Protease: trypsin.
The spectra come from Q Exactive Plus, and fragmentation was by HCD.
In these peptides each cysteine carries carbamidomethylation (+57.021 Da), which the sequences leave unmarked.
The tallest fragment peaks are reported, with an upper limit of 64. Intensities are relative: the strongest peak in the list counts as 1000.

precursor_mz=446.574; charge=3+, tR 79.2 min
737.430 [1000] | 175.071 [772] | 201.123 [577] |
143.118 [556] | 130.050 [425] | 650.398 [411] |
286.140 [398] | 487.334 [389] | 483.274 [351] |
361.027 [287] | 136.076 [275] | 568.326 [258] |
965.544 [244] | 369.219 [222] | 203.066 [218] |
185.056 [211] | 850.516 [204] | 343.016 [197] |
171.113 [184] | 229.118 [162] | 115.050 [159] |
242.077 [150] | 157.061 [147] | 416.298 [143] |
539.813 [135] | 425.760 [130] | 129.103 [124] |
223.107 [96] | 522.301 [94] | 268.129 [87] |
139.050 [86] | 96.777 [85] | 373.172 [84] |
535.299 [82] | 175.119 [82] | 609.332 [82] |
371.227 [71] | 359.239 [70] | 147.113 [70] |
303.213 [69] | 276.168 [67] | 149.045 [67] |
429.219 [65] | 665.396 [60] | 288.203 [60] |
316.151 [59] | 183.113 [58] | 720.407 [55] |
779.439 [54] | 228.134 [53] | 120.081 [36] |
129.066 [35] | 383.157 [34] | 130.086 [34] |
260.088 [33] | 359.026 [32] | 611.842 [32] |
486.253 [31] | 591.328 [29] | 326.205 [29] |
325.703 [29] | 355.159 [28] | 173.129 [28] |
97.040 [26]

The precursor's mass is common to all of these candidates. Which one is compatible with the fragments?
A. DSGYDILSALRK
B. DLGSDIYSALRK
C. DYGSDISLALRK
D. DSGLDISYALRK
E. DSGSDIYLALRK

D - DSGLDISYALRK. Matched b and y ions: 9 for A, 14 for B, 5 for C, 18 for D and 9 for E.

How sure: almost certain, 99%
Peak identities: 129.103 is y1-H2O; 130.086 is y1-NH3; 136.076 is imm Y; 143.118 is GL-CO internal; 147.113 is y1; 171.113 is GL internal; 173.129 is IS-CO internal; 175.071 is a2; 183.113 is IS-H2O internal; 185.056 is b2-H2O; 201.123 is IS internal; 203.066 is b2; 229.118 is LD internal; 242.077 is b3-H2O; 260.088 is b3; 286.140 is GLD internal; 303.213 is y2; 316.151 is DIS internal; 325.703 is y5++; 355.159 is b4-H2O; 369.219 is y6++; 373.172 is b4; 416.298 is y3; 425.760 is y7++; 483.274 is y8++; 487.334 is y4; 539.813 is y9++; 568.326 is y10++; 611.842 is y11++; 650.398 is y5; 720.407 is y6-NH3; 737.430 is y6; 850.516 is y7; 965.544 is y8